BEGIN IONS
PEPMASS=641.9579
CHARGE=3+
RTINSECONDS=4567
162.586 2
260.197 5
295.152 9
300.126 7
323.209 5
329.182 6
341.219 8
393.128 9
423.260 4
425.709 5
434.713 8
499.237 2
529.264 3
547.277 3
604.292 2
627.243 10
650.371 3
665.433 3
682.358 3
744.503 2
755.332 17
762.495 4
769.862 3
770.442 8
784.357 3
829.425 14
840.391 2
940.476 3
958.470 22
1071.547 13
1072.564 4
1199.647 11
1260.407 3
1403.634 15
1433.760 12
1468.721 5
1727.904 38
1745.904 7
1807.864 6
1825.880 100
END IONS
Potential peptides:
1. S[Phospho]RS[Phospho]PHKLEFC[Carbamidomethyl]VYLK (99%)
Elemental formula: C80H128N22O27P2S
Share of listed intensity explained: 38%
Bond coverage: 8 of 13
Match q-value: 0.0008
Precursor neutral mass: 1922.852 Da
Stretches of unproven order: S1-S3, P4-H5, C10-V11, L13-K14
Marked peaks:
ion	m/z
y2	260.20
b3-H3PO4	393.13
y3	423.26
b7-H3PO4^2	434.71
b8-H3PO4^2	499.24
b5-H3PO4	627.24
y5	682.36
b6-H3PO4	755.33
y6	829.43
b13-H3PO4^2	840.39
y7	958.47
y8	1071.55
y9	1199.65
b11-H3PO4	1403.63
y11	1433.76

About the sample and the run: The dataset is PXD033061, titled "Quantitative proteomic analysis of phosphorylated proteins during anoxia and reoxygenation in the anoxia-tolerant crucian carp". Origin (species): Carassius carassius. Recorded for this sample: material: brain; extract: phosphopeptides (TiO2 enrichment). Protease used: trypsin. Spectra were acquired on Q Exactive.